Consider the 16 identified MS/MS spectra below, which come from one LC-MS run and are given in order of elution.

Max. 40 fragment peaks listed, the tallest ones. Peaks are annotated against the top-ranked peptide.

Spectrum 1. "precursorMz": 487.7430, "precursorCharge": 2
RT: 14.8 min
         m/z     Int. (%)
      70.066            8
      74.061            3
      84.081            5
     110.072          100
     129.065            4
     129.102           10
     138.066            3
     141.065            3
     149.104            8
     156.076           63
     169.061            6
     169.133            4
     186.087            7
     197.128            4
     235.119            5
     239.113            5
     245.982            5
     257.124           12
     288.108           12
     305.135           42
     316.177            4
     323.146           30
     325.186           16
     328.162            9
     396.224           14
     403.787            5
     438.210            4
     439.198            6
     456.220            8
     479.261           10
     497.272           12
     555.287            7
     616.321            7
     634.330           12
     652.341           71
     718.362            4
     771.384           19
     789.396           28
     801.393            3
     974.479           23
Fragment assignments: 156.076 is y1 +H, 257.124 is y2 +T, 328.162 is y3 +A, 456.220 is y4 +Q, 555.287 is y5 +V, 652.341 is y6 +P, 789.396 is y7 +H, 186.087 is b2 +GQ, 323.146 is b3 +H, 718.362 is b7, 138.066 is y1-18, 239.113 is y2-18, 438.210 is y4-18, 439.198 is y4-17, 634.330 is y6-18, 771.384 is y7-18, 169.061 is b2-17, 305.135 is b3-18, 801.393 is b8-18, 974.479 is parent, 169.133 is int(PV-28), 197.128 is int(PV), 235.119 is int(HP), 325.186 is int(PVQ), 396.224 is int(PVQA), 497.272 is int(PVQAT), 70.066 is imm P, 74.061 is imm T, 110.072 is imm H
Interpretation: GQHPVQATH, 0.99

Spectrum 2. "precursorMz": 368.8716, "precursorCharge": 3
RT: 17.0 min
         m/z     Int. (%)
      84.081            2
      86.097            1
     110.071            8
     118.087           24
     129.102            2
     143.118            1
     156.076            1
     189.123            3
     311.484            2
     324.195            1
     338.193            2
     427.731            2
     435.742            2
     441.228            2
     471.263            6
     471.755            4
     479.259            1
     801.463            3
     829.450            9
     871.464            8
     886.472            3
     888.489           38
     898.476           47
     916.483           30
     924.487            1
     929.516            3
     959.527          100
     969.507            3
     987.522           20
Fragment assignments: 118.087 is y1 +V, 189.123 is y2 +A, 435.742 is y9^2, 338.193 is b6^2, 829.450 is b8 +PG, 916.483 is b9 +S, 987.522 is b10 +A, 898.476 is b9-18, 969.507 is b10-18, 801.463 is a8, 888.489 is a9, 959.527 is a10, 110.071 is imm H
Interpretation: HPRRGAPGSAV, 0.99

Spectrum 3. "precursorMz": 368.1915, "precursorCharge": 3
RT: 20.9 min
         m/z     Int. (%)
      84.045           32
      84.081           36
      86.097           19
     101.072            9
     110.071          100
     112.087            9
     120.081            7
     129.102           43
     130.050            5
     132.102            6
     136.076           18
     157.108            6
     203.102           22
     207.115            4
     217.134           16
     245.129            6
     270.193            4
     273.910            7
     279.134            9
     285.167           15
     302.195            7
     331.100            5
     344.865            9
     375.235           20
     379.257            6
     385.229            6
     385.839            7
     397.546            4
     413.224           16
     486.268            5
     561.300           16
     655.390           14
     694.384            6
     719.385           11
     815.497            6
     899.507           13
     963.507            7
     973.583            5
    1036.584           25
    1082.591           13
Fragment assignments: 132.102 is y1 +L, 375.235 is y3 +SR, 561.300 is y5 +GE, 285.167 is b2 +RQ, 413.224 is b3 +Q, 207.115 is b3^2, 270.193 is y2-18, 486.268 is y4-18, 385.229 is a3, 84.045 is imm E-18, 86.097 is imm L/I, 101.072 is imm Q, 112.087 is imm R-17
Interpretation: RQQEGESRL, 0.99

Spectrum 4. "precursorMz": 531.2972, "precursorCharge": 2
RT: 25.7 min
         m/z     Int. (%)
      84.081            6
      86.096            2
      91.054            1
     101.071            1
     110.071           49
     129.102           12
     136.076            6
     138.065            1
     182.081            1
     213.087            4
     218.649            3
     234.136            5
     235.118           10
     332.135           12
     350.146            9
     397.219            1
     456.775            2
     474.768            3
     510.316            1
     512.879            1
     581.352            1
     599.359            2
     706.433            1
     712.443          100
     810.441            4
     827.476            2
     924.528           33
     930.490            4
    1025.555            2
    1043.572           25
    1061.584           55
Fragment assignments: 712.443 is y6, 827.476 is y7 +D, 924.528 is y8 +P, 235.118 is b2 +HP, 350.146 is b3 +D, 930.490 is b8, 810.441 is y7-17, 332.135 is b3-18, 1061.584 is parent, 213.087 is int(PD), 510.316 is int(PRQK), 581.352 is int(PRQKA), 84.081 is imm K-17, 86.096 is imm L/I, 101.071 is imm Q, 110.071 is imm H
Interpretation: HPDPRQKAL, 0.99

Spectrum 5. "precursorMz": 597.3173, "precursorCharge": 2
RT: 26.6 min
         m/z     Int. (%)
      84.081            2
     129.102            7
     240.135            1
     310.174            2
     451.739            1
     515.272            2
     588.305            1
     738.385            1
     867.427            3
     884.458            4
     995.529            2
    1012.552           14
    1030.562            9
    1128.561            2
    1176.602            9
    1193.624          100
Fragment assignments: 310.174 is y2 +KY, 884.458 is b7, 1012.552 is b8 +K, 738.385 is b6-17, 867.427 is b7-17, 995.529 is b8-17, 588.305 is parent-18^2, 1193.624 is parent, 84.081 is imm K-17
Interpretation: RERELAEKY, 0.90

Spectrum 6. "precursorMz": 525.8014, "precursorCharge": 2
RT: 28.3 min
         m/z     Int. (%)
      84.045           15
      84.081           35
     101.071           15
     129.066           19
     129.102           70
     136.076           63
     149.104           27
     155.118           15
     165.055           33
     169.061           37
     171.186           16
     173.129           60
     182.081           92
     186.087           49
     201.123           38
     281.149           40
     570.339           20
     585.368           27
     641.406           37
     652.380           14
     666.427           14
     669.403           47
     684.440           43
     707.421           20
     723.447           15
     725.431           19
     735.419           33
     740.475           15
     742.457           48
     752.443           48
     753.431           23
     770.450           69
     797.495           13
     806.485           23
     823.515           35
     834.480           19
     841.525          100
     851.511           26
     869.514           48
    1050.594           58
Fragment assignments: 182.081 is y1 +Y, 281.149 is y2 +V, 186.087 is b2 +GQ, 570.339 is b5 +KKQ, 669.403 is b6 +V, 770.450 is b7 +T, 869.514 is b8 +V, 169.061 is b2-17, 652.380 is b6-17, 752.443 is b7-18, 753.431 is b7-17, 851.511 is b8-18, 641.406 is a6, 742.457 is a7, 841.525 is a8, 1050.594 is parent, 84.045 is imm Q-17, 84.081 is imm K-17, 101.071 is imm Q, 136.076 is imm Y
Interpretation: GQKKQVTVY, 0.99

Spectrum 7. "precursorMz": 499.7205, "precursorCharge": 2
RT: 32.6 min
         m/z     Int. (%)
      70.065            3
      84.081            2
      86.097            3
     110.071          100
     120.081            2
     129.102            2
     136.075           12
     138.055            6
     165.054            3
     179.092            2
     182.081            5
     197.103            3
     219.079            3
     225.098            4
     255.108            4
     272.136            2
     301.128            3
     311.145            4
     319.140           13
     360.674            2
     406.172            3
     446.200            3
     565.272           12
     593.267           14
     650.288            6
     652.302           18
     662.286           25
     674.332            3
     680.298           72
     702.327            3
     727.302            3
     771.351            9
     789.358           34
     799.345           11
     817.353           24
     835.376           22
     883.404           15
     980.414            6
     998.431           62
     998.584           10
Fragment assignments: 182.081 is y1 +Y, 319.140 is y2 +H, 406.172 is y3 +S, 727.302 is y6 +SSF, 883.404 is y7 +R, 272.136 is b2 +DR, 446.200 is b4 +SS, 593.267 is b5 +F, 680.298 is b6 +S, 817.353 is b7 +H, 301.128 is y2-18, 255.108 is b2-17, 662.286 is b6-18, 799.345 is b7-18, 565.272 is a5, 652.302 is a6, 789.358 is a7, 998.431 is parent, 197.103 is int(SH-28), 225.098 is int(SH), 110.071 is imm H, 120.081 is imm F, 136.075 is imm Y
Interpretation: DRSSFSHY, 0.99

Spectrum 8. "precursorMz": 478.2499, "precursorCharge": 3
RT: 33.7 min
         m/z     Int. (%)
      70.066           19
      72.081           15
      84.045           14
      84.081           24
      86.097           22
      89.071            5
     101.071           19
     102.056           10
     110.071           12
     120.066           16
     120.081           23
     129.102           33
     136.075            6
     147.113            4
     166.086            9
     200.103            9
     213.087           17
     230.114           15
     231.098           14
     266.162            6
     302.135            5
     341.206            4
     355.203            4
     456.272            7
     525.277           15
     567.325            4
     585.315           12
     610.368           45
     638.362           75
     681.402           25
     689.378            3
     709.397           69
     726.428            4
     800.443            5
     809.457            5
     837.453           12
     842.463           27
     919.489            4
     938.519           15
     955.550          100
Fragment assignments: 166.086 is y1 +F, 456.272 is b3 +RWI, 585.315 is b4 +E, 800.443 is b6 +SK, 919.489 is b7-18, 84.045 is imm E-18, 84.081 is imm K-17, 86.097 is imm L/I, 102.056 is imm E, 110.071 is imm H, 120.081 is imm F
Interpretation: RWIESKHKSDF, 0.90

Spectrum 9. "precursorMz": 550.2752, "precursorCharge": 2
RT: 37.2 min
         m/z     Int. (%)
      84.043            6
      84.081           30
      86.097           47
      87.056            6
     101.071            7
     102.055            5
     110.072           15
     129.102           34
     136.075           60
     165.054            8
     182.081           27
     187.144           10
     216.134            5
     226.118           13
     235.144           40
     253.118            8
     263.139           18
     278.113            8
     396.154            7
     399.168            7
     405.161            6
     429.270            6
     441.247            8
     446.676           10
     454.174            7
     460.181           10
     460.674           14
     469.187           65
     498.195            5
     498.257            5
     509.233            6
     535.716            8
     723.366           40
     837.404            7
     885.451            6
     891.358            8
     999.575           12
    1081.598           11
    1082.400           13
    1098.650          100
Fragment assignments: 182.081 is y1 +Y, 498.257 is y4 +SKT, 723.366 is y6 +PQ, 837.404 is y7 +N, 263.139 is b2 +VY, 235.144 is a2, 441.247 is int(PQSK), 84.043 is imm Q-17, 84.081 is imm K-17, 87.056 is imm N, 101.071 is imm Q, 136.075 is imm Y
Interpretation: VYNPQSKTY, 0.99

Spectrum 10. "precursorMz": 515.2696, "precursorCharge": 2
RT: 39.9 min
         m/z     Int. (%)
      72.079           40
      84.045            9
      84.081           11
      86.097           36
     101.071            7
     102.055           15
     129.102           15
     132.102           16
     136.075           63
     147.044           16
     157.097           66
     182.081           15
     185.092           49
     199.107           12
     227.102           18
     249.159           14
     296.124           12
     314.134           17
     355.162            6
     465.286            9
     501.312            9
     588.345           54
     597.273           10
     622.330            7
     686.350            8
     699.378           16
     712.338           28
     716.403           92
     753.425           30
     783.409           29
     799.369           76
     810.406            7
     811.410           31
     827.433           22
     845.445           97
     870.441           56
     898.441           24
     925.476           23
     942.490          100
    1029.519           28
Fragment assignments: 132.102 is y1 +L, 501.312 is y4 +RNV, 588.345 is y5 +S, 716.403 is y6 +Q, 845.445 is y7 +E, 942.490 is y8 +P, 185.092 is b2 +SP, 314.134 is b3 +E, 799.369 is b7, 898.441 is b8 +V, 699.378 is y6-17, 827.433 is y7-18, 925.476 is y8-17, 296.124 is b3-18, 157.097 is a2, 870.441 is a8, 199.107 is int(PE-28), 227.102 is int(PE), 355.162 is int(PEQ), 712.338 is int(PEQSRN), 72.079 is imm V, 84.045 is imm E-18, 86.097 is imm L/I, 101.071 is imm Q, 102.055 is imm E
Interpretation: SPEQSRNVL, 0.99

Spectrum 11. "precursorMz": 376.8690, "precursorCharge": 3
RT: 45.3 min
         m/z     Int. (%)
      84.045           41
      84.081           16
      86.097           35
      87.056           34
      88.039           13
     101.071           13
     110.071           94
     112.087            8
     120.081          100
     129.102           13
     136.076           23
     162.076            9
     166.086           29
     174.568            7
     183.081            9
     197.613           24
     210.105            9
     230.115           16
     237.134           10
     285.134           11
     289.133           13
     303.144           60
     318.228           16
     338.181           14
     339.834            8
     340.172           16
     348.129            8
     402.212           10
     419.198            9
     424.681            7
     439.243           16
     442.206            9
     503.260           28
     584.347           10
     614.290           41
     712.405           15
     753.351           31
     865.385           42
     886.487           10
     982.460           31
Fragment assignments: 166.086 is y1 +F, 303.144 is y2 +H, 402.212 is y3 +V, 503.260 is y4 +T, 886.487 is y7 +RVQ, 285.134 is y2-18, 614.290 is y5-17, 87.056 is a1, 230.115 is int(QT), 237.134 is int(VH), 338.181 is int(TVH), 84.045 is imm Q-17, 101.071 is imm Q, 110.071 is imm H, 112.087 is imm R-17, 120.081 is imm F
Interpretation: NQRVQTVHF, 0.99

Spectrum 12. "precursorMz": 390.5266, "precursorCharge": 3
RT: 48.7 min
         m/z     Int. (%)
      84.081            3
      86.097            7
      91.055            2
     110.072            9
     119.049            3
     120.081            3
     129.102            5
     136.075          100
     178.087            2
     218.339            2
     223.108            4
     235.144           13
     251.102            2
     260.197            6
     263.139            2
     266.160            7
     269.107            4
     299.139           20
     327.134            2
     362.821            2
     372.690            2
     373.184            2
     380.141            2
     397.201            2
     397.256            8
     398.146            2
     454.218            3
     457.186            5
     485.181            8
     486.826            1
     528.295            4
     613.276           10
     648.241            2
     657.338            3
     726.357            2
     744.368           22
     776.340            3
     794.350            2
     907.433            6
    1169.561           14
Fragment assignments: 260.197 is y2 +KI, 397.256 is y3 +H, 528.295 is y4 +M, 657.338 is y5 +E, 744.368 is y6 +S, 372.690 is y6^2, 907.433 is y7 +Y, 454.218 is y7^2, 263.139 is b2 +VY, 726.357 is y6-18, 235.144 is a2, 1169.561 is parent, 223.108 is int(YS-28), 251.102 is int(YS), 266.160 is int(HK), 269.107 is int(MH), 299.139 is int(YY-28), 327.134 is int(YY), 380.141 is int(EMH-18), 397.201 is int(MHK), 398.146 is int(EMH), 485.181 is int(SEMH), 84.081 is imm K-17, 86.097 is imm L/I, 110.072 is imm H, 136.075 is imm Y
Interpretation: VYYSEMHKI, 0.99

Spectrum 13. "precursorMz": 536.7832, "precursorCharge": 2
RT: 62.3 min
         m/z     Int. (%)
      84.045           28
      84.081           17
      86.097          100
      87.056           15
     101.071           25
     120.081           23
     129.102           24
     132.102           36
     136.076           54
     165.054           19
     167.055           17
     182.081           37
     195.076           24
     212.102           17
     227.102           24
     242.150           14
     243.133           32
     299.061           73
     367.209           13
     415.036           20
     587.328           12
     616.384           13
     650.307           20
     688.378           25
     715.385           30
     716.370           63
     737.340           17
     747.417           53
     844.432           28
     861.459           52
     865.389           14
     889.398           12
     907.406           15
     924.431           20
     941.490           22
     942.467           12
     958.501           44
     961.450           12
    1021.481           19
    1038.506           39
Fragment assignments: 132.102 is y1 +L, 747.417 is y6, 861.459 is y7 +N, 212.102 is b2 +NP, 242.150 is y2-18, 243.133 is y2-17, 844.432 is y7-17, 941.490 is y8-17, 195.076 is b2-17, 924.431 is b8-17, 87.056 is a1, 84.045 is imm Q-17, 86.097 is imm L/I, 101.071 is imm Q
Interpretation: NPNMRLSQL, 0.99

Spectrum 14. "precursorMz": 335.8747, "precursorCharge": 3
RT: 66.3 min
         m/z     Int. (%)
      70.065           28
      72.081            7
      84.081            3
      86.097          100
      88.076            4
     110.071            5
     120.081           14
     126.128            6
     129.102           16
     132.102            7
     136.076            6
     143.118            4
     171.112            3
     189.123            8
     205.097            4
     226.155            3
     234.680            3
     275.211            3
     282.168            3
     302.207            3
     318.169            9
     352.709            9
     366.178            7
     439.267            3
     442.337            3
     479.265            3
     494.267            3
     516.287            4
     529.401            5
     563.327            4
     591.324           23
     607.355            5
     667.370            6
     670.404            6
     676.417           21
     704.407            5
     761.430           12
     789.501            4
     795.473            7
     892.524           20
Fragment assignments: 132.102 is y1 +L, 189.123 is y2 +G, 302.207 is y3 +I, 439.267 is y4 +H, 667.370 is y6 +EV, 795.473 is y7 +K, 892.524 is y8 +P, 704.407 is b6, 352.709 is b6^2, 171.112 is y2-18, 676.417 is a6, 226.155 is int(PK), 366.178 is int(EVH), 591.324 is int(PKEVH), 70.065 is imm P, 72.081 is imm V, 84.081 is imm K-17, 86.097 is imm L/I, 110.071 is imm H
Interpretation: LPKEVHIGL, 0.99

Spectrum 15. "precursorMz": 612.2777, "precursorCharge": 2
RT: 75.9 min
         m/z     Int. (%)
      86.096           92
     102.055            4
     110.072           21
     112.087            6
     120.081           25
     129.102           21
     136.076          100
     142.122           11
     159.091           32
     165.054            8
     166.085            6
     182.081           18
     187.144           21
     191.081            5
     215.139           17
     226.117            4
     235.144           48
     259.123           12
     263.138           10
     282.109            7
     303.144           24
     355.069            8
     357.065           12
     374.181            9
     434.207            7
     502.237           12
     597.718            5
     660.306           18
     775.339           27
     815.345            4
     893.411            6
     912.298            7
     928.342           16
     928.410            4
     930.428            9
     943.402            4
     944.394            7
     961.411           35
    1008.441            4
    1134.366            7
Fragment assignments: 166.085 is y1 +F, 303.144 is y2 +H, 374.181 is y3 +A, 502.237 is y5 +GA, 660.306 is y7 +SA, 775.339 is y8 +D, 961.411 is y9 +W, 263.138 is b2 +VY, 943.402 is y9-18, 235.144 is a2, 110.072 is imm H, 120.081 is imm F, 136.076 is imm Y, 159.091 is imm W
Interpretation: VYWDSAGAAHF, 0.99

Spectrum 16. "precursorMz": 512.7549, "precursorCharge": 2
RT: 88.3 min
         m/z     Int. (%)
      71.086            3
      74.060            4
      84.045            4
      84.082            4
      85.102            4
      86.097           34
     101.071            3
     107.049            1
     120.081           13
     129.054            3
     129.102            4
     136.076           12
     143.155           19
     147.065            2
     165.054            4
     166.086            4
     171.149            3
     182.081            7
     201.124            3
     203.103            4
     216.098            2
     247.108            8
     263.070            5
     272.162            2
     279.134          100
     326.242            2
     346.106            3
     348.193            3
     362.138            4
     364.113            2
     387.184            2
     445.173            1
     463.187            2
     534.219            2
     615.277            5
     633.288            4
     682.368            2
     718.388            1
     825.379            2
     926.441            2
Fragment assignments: 182.081 is y1 +Y, 279.134 is y2 +P, 247.108 is b2 +VM[Oxidation], 362.138 is b3 +D, 463.187 is b4 +T, 633.288 is b6 +LG, 445.173 is b4-18, 615.277 is b6-18, 263.070 is int(M[Oxidation]D), 272.162 is int(TLG), 387.184 is int(DTLG), 74.060 is imm T, 86.097 is imm L/I, 136.076 is imm Y
Interpretation: VM[Oxidation]DTLGIPY, 0.99

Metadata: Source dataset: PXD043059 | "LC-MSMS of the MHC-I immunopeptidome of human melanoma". Sampled organism(s): Homo sapiens. Experimental condition: extract: MHC class I immunoprecipitated peptides. Digestion: none; peptides measured without protease treatment. These spectra were measured on orbitrap.